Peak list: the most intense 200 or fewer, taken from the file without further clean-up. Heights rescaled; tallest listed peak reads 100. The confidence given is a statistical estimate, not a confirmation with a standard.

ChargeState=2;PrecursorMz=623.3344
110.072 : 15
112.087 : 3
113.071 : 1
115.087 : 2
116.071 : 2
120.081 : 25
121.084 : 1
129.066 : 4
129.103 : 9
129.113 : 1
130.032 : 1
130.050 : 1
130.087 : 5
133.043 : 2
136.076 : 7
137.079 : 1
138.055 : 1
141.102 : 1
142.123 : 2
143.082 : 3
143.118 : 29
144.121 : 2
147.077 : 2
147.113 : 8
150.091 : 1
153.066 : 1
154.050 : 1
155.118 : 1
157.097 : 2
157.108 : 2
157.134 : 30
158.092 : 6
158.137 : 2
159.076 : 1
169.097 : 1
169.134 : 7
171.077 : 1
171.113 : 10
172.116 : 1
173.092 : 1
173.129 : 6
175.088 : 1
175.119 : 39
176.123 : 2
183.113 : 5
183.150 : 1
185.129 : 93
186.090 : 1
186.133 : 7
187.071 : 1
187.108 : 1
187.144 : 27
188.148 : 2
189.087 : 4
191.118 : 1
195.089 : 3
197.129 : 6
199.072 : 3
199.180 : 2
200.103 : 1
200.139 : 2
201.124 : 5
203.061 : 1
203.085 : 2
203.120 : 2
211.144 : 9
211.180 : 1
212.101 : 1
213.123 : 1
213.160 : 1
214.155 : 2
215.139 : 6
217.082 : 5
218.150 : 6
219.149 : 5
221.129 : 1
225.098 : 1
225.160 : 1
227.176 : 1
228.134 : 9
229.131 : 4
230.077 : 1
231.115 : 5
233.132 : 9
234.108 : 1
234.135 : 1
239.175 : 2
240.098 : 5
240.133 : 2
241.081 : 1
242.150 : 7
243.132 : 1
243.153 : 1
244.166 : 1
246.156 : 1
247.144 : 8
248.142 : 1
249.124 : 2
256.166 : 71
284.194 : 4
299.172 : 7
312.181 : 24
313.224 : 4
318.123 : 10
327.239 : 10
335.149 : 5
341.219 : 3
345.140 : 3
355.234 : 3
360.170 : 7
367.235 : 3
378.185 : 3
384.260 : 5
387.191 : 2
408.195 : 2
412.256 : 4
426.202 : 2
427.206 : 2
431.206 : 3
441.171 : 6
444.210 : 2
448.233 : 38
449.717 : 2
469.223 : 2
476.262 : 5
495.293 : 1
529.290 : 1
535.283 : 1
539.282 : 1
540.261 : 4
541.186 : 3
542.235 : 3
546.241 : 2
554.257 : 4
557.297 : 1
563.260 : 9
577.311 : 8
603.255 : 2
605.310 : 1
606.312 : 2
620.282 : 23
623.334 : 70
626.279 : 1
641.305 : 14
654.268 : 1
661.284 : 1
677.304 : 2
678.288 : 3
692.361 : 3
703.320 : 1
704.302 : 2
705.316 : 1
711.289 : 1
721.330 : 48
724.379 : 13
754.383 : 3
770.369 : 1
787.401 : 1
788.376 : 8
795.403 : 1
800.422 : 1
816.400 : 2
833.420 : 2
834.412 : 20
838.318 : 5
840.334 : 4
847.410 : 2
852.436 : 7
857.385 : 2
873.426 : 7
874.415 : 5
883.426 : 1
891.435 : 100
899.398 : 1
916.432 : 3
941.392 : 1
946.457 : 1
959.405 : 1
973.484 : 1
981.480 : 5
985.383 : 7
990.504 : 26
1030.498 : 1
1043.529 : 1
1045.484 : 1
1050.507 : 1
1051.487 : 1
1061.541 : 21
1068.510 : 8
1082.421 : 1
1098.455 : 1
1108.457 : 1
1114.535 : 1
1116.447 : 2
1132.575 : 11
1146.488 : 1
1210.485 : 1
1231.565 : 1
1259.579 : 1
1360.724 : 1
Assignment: IAAVGLTGDIC(+57.02)R
Reliability: 99%
Modifications: carbamidomethylation on C11
Calculated monoisotopic mass: 1244.6547 Da
Mass error: -0.4 ppm
Matched intensity: 65%
Cleavages seen: 11 of 11
Peptide ends: one end was not made by the enzyme
Order taken from the database: none
Marked peaks: 175.12 y1 +R; 335.15 y2 +C(+57.02); 448.23 y3 +I; 563.26 y4 +D; 620.28 y5 +G; 721.33 y6 +T; 834.41 y7 +L; 891.44 y8 +G; 990.50 y9 +V; 1061.54 y10 +A; 1132.58 y11 +A; 185.13 b2 +IA; 256.17 b3 +A; 355.23 b4 +V; 412.26 b5 +G; 157.11 y1-H2O; 158.09 y1-NH3; 318.12 y2-NH3; 431.21 y3-NH3; 603.26 y5-NH3; 703.32 y6-H2O; 704.30 y6-NH3; 816.40 y7-H2O; 873.43 y8-H2O; 874.42 y8-NH3; 973.48 y9-NH3; 1043.53 y10-H2O; 157.13 a2; 327.24 a4; 384.26 a5; 623.33 precursor 2+; 115.09 int(AA-CO); 129.10 int(VG-CO); 143.08 int(AA); 143.12 int(AV-CO); 157.10 int(VG); 159.08 int(TG); 171.11 int(AV); 187.14 int(LT-CO); 197.13 int(LT-H2O); 215.14 int(LT); 228.13 int(AVG); 242.15 int(AAV); 299.17 int(AAVG); 341.22 int(AVGL); 387.19 int(LTGD); 112.09 imm. R-NH3; 129.11 imm. R; 133.04 imm. C(cam); 144.12 int(AV-CO) isotope; 158.14 a2 isotope; 172.12 int(AV) isotope; 176.12 y1 isotope; 186.13 b2 isotope; 188.15 int(LT-CO) isotope; 243.15 int(AAV) isotope

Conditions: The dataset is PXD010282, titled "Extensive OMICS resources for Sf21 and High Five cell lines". The study's record names Spodoptera frugiperda and Trichoplusia ni. Experimental condition: strain: Sf21; material: cells; extract: tryptic peptides, high pH reversed-phase prefractionated; method: MaxQuant Andromeda peak list, HCD FTMS. Protein digestion was performed with trypsin. Peaks come from MaxQuant's processed lists, in which most multiply charged fragments are given as 1+.